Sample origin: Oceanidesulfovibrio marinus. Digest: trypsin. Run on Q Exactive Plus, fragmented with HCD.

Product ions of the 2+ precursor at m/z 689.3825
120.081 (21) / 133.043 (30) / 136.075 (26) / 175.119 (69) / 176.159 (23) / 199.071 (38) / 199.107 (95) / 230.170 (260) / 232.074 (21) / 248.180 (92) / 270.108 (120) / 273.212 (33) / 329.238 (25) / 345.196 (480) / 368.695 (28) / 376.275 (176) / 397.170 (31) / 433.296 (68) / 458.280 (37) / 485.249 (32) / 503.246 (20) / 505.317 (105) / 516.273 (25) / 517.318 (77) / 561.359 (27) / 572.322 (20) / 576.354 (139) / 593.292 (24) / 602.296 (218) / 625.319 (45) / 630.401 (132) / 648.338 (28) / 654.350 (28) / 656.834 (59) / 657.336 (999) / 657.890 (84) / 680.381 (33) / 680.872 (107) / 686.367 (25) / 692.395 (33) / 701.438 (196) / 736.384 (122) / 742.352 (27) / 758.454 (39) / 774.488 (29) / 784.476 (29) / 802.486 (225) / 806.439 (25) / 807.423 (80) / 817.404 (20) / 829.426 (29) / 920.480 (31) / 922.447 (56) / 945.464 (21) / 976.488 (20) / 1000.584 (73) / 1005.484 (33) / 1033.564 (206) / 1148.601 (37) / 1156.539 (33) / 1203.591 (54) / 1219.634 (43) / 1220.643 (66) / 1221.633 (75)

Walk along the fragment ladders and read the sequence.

Since the precursor at m/z 689.3825 has charge 2+, its neutral mass is 1376.750 Da.

In the y series, reading runs from the C-terminus and begins at water plus a proton (19.018):
y1 376.275: +357.257 = K(+229.16)
y2 433.296: +57.021 = G
y3 561.359: +128.063 = Q
y4 692.395: +131.036 = M
y5 806.439: +114.044 = N
y6 920.480: +114.041 = N
y7 1033.564: +113.084 = L/I
Step from the final y ion to the whole peptide (MH+): 344.19 = tentatively D, after taking off the terminal +229.16

Starting from a proton (1.007), the b series reads from the N-terminus:
b1 345.196: +344.189 = tentatively D, after taking off the terminal +229.16
b2 458.280: +113.084 = L/I
b3 572.322: +114.042 = N
b4 686.367: +114.045 = N
b5 817.404: +131.037 = M
b6 945.464: +128.060 = Q
MH+ - H2O - last b ion: 414.28 = a gap that could be G + K(+229.16)

Together the steps give (344.189 Da)LNNMQGK(tmt), with each open stretch written as its mass. Mass does not tell L from I, so L stands for either.

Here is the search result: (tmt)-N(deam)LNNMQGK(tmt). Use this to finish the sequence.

- (tmt)-N(deam): calculated 344.190, observed 344.189
The peptide's calculated mass is 1376.749 Da.

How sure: 99%
Explained peaks:
- cleaved tag, 230.17
- b1, 345.20
- y1, 376.28
- y2, 433.30
- b2, 458.28
- y3, 561.36
- b3, 572.32
- parent-H2O 2+, 680.38
- parent-NH3 2+, 680.87
- b4, 686.37
- y4, 692.40
- y5, 806.44
- b5, 817.40
- y6, 920.48
- b6, 945.46
- y7, 1033.56